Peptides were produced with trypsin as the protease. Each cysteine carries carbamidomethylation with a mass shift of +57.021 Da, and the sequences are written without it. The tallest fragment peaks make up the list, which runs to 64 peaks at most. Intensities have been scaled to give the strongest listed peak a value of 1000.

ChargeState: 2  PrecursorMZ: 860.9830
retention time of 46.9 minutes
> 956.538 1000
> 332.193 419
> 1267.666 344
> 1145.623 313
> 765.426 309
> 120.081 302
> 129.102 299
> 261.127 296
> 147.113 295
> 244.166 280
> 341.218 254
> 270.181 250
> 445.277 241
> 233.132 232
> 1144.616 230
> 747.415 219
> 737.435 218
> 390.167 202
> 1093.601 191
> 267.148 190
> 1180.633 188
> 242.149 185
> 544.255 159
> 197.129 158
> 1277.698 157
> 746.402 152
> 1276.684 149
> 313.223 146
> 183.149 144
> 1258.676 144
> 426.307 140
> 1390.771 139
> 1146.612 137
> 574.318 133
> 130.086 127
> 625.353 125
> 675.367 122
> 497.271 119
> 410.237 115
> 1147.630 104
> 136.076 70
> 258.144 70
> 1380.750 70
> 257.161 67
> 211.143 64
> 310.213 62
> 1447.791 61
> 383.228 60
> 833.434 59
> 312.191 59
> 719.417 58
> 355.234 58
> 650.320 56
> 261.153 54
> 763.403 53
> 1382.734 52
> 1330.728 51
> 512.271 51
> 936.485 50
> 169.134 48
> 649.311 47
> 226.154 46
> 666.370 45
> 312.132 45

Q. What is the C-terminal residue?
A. K, that is, lysine.

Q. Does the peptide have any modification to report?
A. No modification to report.

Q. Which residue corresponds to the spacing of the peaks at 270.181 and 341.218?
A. Between the peaks lies a gap of 71.037, matching alanine (A), for which the residue mass is 71.037.

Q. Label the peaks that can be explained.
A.
ion	m/z
a2	129.102
y1-NH3	130.086
y1	147.113
internal-PL-CO	183.149
internal-PL	211.143
internal-GLA	242.149
y2-H2O	257.161
y2-NH3	258.144
b3	270.181
internal-SSH	312.132
a4	313.223
y3	332.193
b4	341.218
internal-GLAL	355.234
internal-PLAT	383.228
y4	445.277
internal-PLATE	512.271
y5	574.318
internal-PLATEI	625.353
y6	675.367
a8	737.435
y7	746.402
b8-H2O	747.415
b8	765.426
y9	956.538
y10	1093.601
y11	1180.633
b13-H2O	1258.676
y12	1267.666
b13	1276.684
b13 13C	1277.698
y13	1380.750

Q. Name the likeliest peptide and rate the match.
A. {"VGLALSSHPLATEIGQK": "99%"}

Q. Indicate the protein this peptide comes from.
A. Glutathione hydrolase proenzyme (B0X56_08960, A0ABD6QUN9, Helicobacter pylori), residues 37 to 53 (other genes whose proteins hold it: 13).

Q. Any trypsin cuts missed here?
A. Missed sites: 0.

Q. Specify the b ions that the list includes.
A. b3, b4, b8 and b13.

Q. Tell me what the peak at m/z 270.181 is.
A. Peak at m/z 270.181, assigned b3: the first 3 residues (VGL), charge 1+.